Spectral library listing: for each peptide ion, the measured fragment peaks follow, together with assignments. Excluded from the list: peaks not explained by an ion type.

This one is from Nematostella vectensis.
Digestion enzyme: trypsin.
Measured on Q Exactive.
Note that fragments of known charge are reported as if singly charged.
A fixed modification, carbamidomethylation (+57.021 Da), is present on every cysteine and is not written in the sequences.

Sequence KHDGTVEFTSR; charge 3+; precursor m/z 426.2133
102.055 47 immonium E
110.071 38 immonium H
120.081 52 immonium F
175.119 39 y1
246.633 7 y4-18^2+
262.150 28 y2
319.667 8 b6^2+
363.199 51 y3
510.267 100 y4
521.248 16 b5-18
539.257 16 b5
610.331 51 a6
621.301 15 b6-17
638.328 12 b6
639.310 64 y5
767.363 6 b7
Match confidence: near certain, 99%

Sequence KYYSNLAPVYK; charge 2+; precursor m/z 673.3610
101.107 6 a1
129.102 100 y1-18
130.086 16 y1-17
136.076 26 immonium Y
147.113 21 y1
197.128 6 int PV
274.156 3 b2-18
275.137 3 b2-17
292.165 14 b2
310.176 31 y2
420.716 5 b7^2+
506.297 40 y4
577.334 7 y5
840.427 15 b7
891.492 17 y8
919.462 7 b8-18
1036.548 13 b9
1054.557 34 y9
1217.611 18 y10
1345.713 99 p
Match confidence: near certain, 99%

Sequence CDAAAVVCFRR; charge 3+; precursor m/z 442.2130
120.081 48 immonium F
133.043 29 a1
175.119 29 y1
214.118 14 int AAA
276.064 20 b2
347.100 11 b3
621.292 9 y4-17
720.362 12 y5-17
737.385 16 y5
836.456 21 y6
907.492 66 y7
978.530 64 y8
1049.567 100 y9
1164.594 51 y10
Match confidence: near certain, 99%

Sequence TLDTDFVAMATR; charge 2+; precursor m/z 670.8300
175.119 13 y1
187.144 100 a2
215.139 24 b2
330.166 13 b3
549.281 37 y5
795.414 29 y7
910.447 24 y8
1011.490 34 y9
1126.520 99 y10
Match confidence: near certain, 99%

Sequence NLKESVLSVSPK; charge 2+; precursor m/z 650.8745
129.102 65 y1-18
130.086 5 y1-17
147.113 10 y1
200.139 28 a2
228.133 7 b2
244.166 22 y2
331.198 12 y3
816.481 13 y8
945.521 27 y9
1073.619 48 y10
1186.706 6 y11
1300.753 100 p
Match confidence: near certain, 99%